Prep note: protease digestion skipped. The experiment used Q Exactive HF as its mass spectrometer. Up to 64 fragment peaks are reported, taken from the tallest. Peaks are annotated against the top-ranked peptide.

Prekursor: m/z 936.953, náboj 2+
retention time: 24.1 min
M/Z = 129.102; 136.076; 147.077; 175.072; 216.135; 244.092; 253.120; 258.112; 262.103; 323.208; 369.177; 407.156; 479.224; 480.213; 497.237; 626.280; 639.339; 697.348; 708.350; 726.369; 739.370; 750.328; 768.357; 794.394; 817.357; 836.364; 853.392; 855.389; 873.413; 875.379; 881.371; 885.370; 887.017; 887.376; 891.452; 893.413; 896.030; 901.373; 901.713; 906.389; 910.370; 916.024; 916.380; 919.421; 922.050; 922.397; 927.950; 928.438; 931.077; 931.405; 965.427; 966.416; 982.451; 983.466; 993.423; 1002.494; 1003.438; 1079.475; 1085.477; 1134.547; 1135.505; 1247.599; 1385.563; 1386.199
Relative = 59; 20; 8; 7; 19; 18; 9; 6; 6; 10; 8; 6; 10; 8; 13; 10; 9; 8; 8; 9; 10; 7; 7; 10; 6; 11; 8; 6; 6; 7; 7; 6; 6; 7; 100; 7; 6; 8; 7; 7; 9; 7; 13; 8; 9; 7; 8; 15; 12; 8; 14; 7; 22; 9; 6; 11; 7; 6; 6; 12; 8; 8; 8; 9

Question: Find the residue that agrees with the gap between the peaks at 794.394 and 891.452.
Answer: The gap amounts to 97.058; the matching residue is proline (P) at residue mass 97.053.

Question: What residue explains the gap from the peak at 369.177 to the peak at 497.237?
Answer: The gap comes to 128.060. The residue that fits is glutamine (Q), residue mass 128.059.

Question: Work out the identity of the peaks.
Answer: y2 253.120; y6 697.348; y7 794.394; y8 891.452; y10 1134.547; y11 1247.599; b3 369.177; b4 497.237; b5 626.280; b6 739.370; b7 853.392; b8 982.451; b9 1079.475; y9-H2O 1002.494; b4-H2O 479.224; b4-NH3 480.213; b7-NH3 836.364; b8-NH3 965.427; b12-NH3++ 708.350; p-H2O++ 927.950; p-NH3++ 928.438; NE internal 244.092; QE internal 258.112; PPK internal 323.208; PPKQST internal 639.339; b8-NH3 13C 966.416; b8 13C 983.466

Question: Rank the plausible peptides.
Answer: (pyro)-QEKQELNEPPKQSTSF, probability 0.99